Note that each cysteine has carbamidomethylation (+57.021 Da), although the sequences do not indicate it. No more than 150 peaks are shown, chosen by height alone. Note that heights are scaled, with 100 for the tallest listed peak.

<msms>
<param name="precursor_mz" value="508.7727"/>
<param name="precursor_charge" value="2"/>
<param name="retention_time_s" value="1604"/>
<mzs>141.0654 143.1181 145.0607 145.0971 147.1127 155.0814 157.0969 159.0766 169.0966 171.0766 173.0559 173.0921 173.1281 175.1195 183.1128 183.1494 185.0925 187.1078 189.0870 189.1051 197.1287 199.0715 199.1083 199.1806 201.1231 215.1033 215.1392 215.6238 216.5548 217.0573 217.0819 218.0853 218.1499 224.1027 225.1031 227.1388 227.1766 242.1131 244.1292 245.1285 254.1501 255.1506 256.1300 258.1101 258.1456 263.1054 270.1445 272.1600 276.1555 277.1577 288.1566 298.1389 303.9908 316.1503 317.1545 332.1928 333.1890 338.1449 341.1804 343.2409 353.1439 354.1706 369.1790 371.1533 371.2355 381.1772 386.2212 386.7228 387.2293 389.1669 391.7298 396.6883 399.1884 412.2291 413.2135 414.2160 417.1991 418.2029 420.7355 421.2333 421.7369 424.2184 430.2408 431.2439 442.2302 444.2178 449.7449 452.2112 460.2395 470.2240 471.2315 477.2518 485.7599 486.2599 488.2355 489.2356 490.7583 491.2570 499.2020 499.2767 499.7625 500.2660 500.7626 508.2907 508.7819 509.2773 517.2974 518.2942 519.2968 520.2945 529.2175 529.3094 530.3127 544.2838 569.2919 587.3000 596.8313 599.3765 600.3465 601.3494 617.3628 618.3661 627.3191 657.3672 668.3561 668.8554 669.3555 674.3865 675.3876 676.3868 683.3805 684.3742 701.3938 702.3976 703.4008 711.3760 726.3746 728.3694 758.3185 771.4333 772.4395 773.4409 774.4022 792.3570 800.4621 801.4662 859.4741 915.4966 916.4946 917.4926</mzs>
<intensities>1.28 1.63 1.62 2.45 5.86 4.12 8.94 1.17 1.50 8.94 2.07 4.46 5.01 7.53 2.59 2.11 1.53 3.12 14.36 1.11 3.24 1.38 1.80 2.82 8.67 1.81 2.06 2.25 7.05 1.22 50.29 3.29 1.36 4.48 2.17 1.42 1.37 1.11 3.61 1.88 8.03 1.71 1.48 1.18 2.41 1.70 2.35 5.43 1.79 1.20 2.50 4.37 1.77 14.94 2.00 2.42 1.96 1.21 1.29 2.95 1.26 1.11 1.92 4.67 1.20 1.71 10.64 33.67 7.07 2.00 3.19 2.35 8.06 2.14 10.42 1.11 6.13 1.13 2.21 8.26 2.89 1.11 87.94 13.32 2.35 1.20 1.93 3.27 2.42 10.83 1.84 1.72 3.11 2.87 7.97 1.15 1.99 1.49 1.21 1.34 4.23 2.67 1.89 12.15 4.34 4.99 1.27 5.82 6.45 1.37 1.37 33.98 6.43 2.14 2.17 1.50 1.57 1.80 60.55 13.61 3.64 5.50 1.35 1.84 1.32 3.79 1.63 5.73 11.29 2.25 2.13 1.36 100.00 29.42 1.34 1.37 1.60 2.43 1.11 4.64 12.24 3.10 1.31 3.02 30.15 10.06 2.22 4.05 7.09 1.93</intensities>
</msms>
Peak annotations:
  701.3938 y7
  430.2408 y4
  600.3465 y6
  217.0819 b2
  529.3094 y5
  800.4621 y8
  702.3976 y7 M+1
  316.1503 b3
  189.0870 a2
  601.3494 y6 M+1
  431.2439 y4 M+1
  470.2240 b5-H2O
  413.2135 y4-NH3
  801.4662 y8 M+1
  201.1231 internal-VT
  399.1884 b4-H2O
  254.1501 internal-VTA-H2O
  488.2355 b5
  175.1195 y1
  530.3127 y5 M+1
  417.1991 b4
  272.1600 internal-VTA
  173.1281 internal-VT-CO
  173.0921 internal-TA
  298.1389 b3-H2O
  499.7625 precursor-H2O^2
  155.0814 internal-TA-H2O
  915.4966 y9
  218.0853 b2 M+1
  197.1287 internal-VP
  391.7298 y8-H2O^2
  187.1078 internal-DV-CO
  500.2660 precursor-H2O^2 M+1
  183.1128 internal-VT-H2O
  288.1566 a3
  145.0971 internal-TA-CO
  460.2395 a5
  569.2919 b6-H2O
  412.2291 y4-H2O
  683.3805 y7-H2O
  317.1545 b3 M+1
  333.1890 y3
  471.2315 b5-H2O M+1
  215.1033 internal-DV
  255.1506 internal-VTA-H2O M+1
  587.3000 b6
  169.0966 internal-PA
  256.1300 internal-PAS
  199.0715 b2-H2O
  684.3742 y7-NH3
  703.4008 y7 M+2
  141.0654 internal-AS-H2O
  159.0766 internal-AS
  489.2356 b5 M+1
  418.2029 b4 M+1
  414.2160 y4-NH3 M+1
Interpretation: TDVTAVPASR (99%)
Elemental formula: C42H73N13O16
Calculated monoisotopic mass: 1015.5298 Da
Error: +1.0 ppm
Explained intensity: 66%
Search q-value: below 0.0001
Protein match: Isovaleryl-CoA dehydrogenase, mitochondrial (IVD, Q3SZI8)
Taxon: Bos taurus
Measured neutral mass: 1015.531 Da
Order not fixed by the main ion series: A8-S9
Further peaks fit a co-eluting peptide: VGSPGVSVNAK (2+, m/z 507.78): y1 147.1127, b2 157.0969, y2 218.1499, b3 244.1292, y3 332.1928, b4 341.1804, y5 518.2942, y6 617.3628, y7 674.3865, y8 771.4333

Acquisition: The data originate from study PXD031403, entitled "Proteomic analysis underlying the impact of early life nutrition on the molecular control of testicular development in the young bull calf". Sampled organism(s): Bos taurus. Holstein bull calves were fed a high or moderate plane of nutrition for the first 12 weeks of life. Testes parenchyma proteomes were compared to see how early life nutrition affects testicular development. Recorded for this sample: material: testes parenchyma. The protein sample was treated with trypsin for digestion. These are HCD spectra acquired on Q Exactive.